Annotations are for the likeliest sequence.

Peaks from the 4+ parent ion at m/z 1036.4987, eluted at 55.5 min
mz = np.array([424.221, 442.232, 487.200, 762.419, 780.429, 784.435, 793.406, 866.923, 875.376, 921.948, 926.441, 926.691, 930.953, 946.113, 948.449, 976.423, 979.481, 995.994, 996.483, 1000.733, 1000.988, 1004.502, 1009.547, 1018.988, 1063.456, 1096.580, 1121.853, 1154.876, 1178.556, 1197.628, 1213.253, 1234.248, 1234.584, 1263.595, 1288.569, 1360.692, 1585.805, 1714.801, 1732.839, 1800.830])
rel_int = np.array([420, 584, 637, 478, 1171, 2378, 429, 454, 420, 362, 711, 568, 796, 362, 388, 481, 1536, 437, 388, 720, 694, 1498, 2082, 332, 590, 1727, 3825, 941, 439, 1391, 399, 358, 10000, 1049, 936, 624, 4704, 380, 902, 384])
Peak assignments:
* 1234.584 = y35+++
* 1121.853 = y31+++
* 780.429 = b9
* 1263.595 = y36+++
* 1154.876 = y32+++
* 487.200 = internal NQM[Oxidation]P
* 442.232 = b5
* 762.419 = b9-H2O
* 1178.556 = y33+++
* 424.221 = b5-H2O
* 1714.801 = y15
Likeliest peptide: SGPLSPAAVPGNQM[Oxidation]PPRPPSGQSDSIMHPSMNQSSIAQDR
P(correct): 15%
Runners-up: SGPLSPAAVPGNQMPPRPPSGQSDSIM[Oxidation]HPSMNQSSIAQDR, probability 10%; SGPLSPAAVPGNQMPPRPPSGQSDSIMHPSM[Oxidation]NQSSIAQDR, probability 10%
Neutral mass: 4141.966 Da

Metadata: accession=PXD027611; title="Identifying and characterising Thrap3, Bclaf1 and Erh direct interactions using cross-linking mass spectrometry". Sample species: Mus musculus. Sample details: strain: mouse embryonic stem cells; material: nuclear extract; treatment: DSSO cross-linking; extract: anti-ARID1A immunoprecipitation, high-pH reversed-phase fractionated. Protein cleavage by trypsin. Run on Orbitrap Fusion Lumos, fragmented with CID.